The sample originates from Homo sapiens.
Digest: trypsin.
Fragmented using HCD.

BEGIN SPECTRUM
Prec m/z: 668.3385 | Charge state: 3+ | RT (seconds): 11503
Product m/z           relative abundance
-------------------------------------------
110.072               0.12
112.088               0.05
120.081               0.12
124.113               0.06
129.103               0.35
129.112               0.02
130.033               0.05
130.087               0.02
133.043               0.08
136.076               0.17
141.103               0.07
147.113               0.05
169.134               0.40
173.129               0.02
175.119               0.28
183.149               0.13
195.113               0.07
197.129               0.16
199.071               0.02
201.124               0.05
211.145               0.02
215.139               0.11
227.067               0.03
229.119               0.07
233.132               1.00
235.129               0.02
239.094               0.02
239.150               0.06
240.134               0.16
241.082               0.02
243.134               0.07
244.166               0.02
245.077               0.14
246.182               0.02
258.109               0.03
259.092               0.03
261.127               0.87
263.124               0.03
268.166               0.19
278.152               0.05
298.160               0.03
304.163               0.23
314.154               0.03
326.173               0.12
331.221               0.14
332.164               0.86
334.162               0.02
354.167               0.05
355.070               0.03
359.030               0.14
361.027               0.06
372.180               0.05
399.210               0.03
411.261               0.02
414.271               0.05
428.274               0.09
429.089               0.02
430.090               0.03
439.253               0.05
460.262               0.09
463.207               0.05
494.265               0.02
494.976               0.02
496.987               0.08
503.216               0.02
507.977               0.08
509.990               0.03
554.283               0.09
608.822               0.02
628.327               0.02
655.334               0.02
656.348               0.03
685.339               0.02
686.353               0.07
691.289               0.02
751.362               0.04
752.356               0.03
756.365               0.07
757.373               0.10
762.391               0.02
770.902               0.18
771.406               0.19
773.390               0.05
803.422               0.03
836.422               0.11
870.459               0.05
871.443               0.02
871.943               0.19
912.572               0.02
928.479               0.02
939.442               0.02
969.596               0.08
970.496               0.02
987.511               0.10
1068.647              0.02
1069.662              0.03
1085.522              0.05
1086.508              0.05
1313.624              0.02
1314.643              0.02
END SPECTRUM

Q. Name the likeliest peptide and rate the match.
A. M[Oxidation]LAMPIDLDTLSPEERR [0.99]

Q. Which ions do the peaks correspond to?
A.
112.088	immonium R-17
129.112	immonium R
173.129	int LS-28
175.119	y(1)
183.149	int PI-28
197.129	b(2)-64
201.124	int LS
211.145	int PI
215.139	int TL
229.119	int ID
233.132	a(2)
241.082	int EE-18
259.092	int EE
261.127	b(2)
268.166	b(3)-64
314.154	b(3)-18
326.173	int PID
331.221	y(2)
332.164	b(3)
439.253	int PIDL
460.262	y(3)
463.207	b(4)
494.265	y(8)^2
554.283	int PIDLD
655.334	b(6)-18
686.353	y(5)
756.365	y(6)-17
762.391	y(13)-17^2
770.902	y(13)^2
771.406	y(13)^2+i
773.390	y(6)
836.422	y(14)^2
871.943	y(15)^2
928.479	y(16)^2
970.496	y(8)-17
1085.522	y(9)-17
1313.624	y(11)-17

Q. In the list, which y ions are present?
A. y1, y2, y3, y5, y6, y8, y13, y14, y15 and y16.

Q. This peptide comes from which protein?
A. Large ribosomal subunit protein mL55 (MRPL55, Q7Z7F7), residues 74 to 90.

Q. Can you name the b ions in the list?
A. b2, b3 and b4.

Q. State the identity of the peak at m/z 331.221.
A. m/z 331.221: y(2), the last 2 residues (RR), charge 1+.